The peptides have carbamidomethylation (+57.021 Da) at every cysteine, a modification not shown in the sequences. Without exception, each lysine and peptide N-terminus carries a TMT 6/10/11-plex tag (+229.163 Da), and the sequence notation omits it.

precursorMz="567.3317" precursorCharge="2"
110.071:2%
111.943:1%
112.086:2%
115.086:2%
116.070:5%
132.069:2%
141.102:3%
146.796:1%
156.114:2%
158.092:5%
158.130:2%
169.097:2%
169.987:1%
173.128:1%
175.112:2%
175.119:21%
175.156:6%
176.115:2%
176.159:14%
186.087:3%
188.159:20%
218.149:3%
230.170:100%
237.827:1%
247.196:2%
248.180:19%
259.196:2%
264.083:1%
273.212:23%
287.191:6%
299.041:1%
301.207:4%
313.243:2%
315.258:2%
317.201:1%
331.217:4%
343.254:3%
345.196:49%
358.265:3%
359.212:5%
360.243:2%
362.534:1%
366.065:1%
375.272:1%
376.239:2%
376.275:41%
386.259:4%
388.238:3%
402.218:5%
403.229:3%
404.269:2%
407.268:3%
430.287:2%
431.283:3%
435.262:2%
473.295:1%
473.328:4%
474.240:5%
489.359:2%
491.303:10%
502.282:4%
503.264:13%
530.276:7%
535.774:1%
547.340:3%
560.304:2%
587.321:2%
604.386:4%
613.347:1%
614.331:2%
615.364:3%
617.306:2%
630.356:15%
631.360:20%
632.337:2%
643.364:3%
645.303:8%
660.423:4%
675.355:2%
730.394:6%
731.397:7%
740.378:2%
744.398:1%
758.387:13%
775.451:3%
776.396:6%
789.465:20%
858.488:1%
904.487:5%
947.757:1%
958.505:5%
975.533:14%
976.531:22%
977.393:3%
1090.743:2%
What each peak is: 186.09 = int(GGA), 230.17 = tag ion, 317.20 = a1, 345.20 = b1, 358.27 = y1-H2O, 376.28 = y1, 402.22 = b2, 489.36 = y2, 502.28 = a4, 530.28 = b4, 604.39 = y3, 617.31 = a5, 645.30 = b5, 730.39 = a6, 740.38 = b6-H2O, 758.39 = b6, 789.47 = y6
Top hit: DGGADLK (fairly high)
PTMs: only the fixed ones; Calculated monoisotopic mass: 1132.6494 Da; Share of listed intensity explained: 42%; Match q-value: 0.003; Measured neutral mass: 1132.649 Da

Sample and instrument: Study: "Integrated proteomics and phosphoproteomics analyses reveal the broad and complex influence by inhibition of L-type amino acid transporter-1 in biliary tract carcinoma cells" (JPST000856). Species of origin: Homo sapiens. Sample details: strain: KKU-213; material: biliary tract cancer cells; extract: whole proteome. The proteins were cleaved with trypsin. What were the spectra measured on? Q Exactive.